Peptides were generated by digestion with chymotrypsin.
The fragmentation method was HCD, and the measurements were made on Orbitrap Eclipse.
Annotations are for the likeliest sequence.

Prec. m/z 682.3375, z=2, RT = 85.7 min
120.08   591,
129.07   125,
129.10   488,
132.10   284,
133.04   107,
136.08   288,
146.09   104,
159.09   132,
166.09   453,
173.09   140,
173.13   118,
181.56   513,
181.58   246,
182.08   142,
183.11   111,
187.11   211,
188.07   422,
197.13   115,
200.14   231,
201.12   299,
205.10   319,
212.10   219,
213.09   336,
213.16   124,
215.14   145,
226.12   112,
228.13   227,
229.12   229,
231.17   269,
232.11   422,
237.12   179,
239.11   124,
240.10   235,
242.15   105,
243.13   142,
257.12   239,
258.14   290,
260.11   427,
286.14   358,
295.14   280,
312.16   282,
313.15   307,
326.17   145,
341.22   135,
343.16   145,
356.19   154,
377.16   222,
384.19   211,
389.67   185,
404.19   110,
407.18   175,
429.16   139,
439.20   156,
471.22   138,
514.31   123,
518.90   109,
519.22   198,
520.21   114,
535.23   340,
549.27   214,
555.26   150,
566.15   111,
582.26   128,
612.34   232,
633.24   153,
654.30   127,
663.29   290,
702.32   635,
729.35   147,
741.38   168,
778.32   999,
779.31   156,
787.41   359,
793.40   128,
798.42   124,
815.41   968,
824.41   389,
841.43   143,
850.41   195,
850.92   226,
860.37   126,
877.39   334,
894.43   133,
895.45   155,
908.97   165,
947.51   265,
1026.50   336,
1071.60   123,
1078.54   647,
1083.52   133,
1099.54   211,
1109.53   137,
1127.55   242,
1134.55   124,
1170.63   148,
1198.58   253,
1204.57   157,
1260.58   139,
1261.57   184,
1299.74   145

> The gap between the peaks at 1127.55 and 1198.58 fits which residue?
Subtraction gives 71.03, which matches the residue mass of alanine (A) (71.04).

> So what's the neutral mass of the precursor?
1362.660 Da, where the mass equals 2 times (m/z − 1.00728).

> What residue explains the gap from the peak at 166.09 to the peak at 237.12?
Observed difference: 71.03. Matching residue: alanine (A). Residue mass: 71.04.

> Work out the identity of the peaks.
166.09,y1
237.12,y2
549.27,y5
1078.54,y9
286.14,b3
702.32,b6
815.41,b7
1026.50,b9
1127.55,b10
1198.58,b11
258.14,a3
787.41,a7
295.14,int. PNT-H2O
313.15,int. PNT
384.19,int. PNTA
120.08,imm(F)

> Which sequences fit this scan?
DGIMERIPNTAF (high)

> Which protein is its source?
N-acetylaspartate synthetase (NAT8L, Q8N9F0), residues 97 to 108.

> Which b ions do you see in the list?
b3, b6, b7, b9, b10 and b11.